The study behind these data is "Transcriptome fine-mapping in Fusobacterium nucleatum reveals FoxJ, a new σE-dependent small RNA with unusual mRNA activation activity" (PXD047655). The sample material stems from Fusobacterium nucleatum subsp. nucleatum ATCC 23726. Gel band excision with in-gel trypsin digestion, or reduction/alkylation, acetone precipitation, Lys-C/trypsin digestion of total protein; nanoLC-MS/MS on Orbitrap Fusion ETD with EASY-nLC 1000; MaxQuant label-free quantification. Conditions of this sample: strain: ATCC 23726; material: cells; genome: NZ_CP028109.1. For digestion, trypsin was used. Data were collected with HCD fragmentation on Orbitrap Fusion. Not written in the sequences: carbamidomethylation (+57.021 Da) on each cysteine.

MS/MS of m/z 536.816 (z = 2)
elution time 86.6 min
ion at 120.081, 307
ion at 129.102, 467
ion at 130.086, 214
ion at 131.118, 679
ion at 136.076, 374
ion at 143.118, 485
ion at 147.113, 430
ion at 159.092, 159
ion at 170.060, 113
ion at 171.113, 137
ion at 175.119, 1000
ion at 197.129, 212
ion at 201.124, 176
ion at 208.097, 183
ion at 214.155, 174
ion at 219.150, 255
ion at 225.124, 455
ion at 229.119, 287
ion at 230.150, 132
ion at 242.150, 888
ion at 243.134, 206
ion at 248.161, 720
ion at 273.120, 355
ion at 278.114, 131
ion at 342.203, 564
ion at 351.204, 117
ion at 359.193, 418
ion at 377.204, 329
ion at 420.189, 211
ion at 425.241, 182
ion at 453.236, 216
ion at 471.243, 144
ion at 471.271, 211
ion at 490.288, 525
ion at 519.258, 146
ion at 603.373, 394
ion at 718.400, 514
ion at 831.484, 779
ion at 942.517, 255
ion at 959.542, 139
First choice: IQIDILETK [0.50]; alternatively LQIDILETK [0.50]
I/L variants: identical fragment masses.
Labelled peaks (top candidate): y1 +K (147.113), y2 +T (248.161), y3 +E (377.204), y4 +L (490.288), y5 +I (603.373), y6 +D (718.400), y7 +I (831.484), y8 +Q (959.542), b2 +IQ (242.150), y1-H2O (129.102), y1-NH3 (130.086), y2-H2O (230.150), y3-H2O (359.193), y8-NH3 (942.517), y8-H2O++ (471.271), b2-NH3 (225.124), b4-NH3 (453.236), a2 (214.155), ID-CO internal (201.124), ID internal (229.119), LE internal (243.134), IDI internal (342.203), DILE internal (471.243)